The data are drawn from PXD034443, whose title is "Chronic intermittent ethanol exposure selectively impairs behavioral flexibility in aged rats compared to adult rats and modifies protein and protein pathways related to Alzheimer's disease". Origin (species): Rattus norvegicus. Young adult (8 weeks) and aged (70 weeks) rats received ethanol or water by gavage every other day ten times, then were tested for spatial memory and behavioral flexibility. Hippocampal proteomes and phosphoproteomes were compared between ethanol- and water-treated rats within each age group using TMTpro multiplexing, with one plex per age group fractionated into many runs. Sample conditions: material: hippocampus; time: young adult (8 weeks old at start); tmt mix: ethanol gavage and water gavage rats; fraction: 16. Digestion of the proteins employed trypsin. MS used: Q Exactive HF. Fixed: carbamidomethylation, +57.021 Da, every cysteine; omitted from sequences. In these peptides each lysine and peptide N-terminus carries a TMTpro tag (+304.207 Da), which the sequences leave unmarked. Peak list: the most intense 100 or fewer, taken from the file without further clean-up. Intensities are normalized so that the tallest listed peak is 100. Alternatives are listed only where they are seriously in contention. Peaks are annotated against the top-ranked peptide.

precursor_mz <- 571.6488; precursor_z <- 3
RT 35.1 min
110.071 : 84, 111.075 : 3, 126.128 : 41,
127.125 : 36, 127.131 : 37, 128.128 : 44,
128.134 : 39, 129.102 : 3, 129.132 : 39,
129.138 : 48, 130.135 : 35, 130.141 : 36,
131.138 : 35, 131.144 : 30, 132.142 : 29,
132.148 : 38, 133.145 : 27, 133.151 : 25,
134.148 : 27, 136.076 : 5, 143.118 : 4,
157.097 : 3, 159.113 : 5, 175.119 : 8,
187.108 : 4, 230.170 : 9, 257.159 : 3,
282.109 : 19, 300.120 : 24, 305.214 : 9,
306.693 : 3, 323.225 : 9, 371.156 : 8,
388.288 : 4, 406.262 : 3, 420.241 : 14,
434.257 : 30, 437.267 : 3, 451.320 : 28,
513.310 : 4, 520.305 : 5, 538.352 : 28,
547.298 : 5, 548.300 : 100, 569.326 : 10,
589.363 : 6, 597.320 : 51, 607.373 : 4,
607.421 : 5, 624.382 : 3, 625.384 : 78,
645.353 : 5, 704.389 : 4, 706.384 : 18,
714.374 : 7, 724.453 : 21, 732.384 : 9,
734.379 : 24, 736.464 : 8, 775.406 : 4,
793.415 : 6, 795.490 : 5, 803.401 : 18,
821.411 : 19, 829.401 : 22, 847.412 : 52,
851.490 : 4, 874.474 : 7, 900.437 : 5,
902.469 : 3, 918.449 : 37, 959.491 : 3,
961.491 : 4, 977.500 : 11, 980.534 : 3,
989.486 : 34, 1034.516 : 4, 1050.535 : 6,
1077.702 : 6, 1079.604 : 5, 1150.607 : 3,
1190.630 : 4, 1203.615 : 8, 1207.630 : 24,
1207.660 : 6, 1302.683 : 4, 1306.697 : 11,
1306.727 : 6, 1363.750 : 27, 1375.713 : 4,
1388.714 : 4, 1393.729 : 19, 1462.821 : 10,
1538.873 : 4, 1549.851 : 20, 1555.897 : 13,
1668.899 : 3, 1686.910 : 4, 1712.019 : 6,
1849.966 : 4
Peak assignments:
  451.32 y1 +K
  538.35 y2 +S
  625.38 y3 +S
  724.45 y4 +V
  795.49 y5 +A
  420.24 b1 +D
  548.30 b2 +Q
  645.35 b3 +P
  732.38 b4 +S
  847.41 b5 +D
  918.45 b6 +A
  989.49 b7 +A
  607.37 y3-18
  714.37 b4-18
  829.40 b5-18
  900.44 b6-18
  520.31 a2
  704.39 a4
  961.49 a7
  282.11 internal-PSD-18
  300.12 internal-PSD
  371.16 internal-PSDA
  305.21 cleaved tag
  126.13 reporter
  127.13 reporter
  127.13 reporter
  128.13 reporter
  128.13 reporter
  129.13 reporter
  129.14 reporter
  130.14 reporter
  130.14 reporter
  131.14 reporter
  131.14 reporter
  132.14 reporter
  132.15 reporter
  133.15 reporter
  133.15 reporter
  134.15 reporter
ID: DQPSDAAVSSK
Match confidence: 99%
Not ruled out: none found
Monoisotopic mass: 1711.9238 Da | Mass error: +0.5 ppm | Bonds covered: 10 of 10 | Protein's organism: Rattus norvegicus | Measured neutral mass: 1711.925 Da